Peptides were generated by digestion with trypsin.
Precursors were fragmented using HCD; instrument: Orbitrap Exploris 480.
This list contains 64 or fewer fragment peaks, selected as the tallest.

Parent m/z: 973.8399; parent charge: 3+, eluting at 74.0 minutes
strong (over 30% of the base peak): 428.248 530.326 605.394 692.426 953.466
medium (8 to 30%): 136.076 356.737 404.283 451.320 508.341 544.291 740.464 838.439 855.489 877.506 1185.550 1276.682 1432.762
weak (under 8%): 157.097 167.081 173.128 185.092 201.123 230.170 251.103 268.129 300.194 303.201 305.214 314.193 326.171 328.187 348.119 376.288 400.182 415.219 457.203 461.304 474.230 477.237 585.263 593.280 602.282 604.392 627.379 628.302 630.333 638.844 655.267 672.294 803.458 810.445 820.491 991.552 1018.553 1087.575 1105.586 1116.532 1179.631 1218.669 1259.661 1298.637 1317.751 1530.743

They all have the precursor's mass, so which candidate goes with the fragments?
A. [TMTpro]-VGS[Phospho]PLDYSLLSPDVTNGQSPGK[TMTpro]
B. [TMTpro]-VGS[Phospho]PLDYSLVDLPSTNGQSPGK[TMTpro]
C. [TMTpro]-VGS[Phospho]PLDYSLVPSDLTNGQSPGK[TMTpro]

(B)
A count of matched b and y ions gives 14 for A, 18 for B and 14 for C.

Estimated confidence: 99%
Fragment matches: 136.076 imm(Y), 157.097 int. PS-CO, 167.081 int. PS-H2O, 173.128 int. SL-CO, 185.092 int. PS, 201.123 int. SL, 251.103 int. YS, 300.194 int. SLV, 303.201 y3 2+, 305.214 tag ion, 326.171 int. PLD, 328.187 int. LVD, 376.288 a1, 400.182 int. PSTN, 404.283 b1, 415.219 int. SLVD, 451.320 y1, 457.203 int. PSTNG, 461.304 b2, 508.341 y2, 530.326 b3-H3PO4, 585.263 int. PSTNGQ, 605.394 y3, 627.379 b4-H3PO4, 628.302 b3, 630.333 y10-NH3 2+, 638.844 y10 2+, 692.426 y4, 740.464 b5-H3PO4, 803.458 y5-NH3, 810.445 a5, 820.491 y5, 838.439 b5, 855.489 b6-H3PO4, 877.506 y6, 953.466 b6, 991.552 y7, 1018.553 b7-H3PO4, 1105.586 b8-H3PO4, 1116.532 b7, 1179.631 y9, 1185.550 b8-H2O, 1218.669 b9-H3PO4, 1259.661 y10-NH3, 1276.682 y10, 1298.637 b9-H2O, 1432.762 b11-H3PO4, 1530.743 b11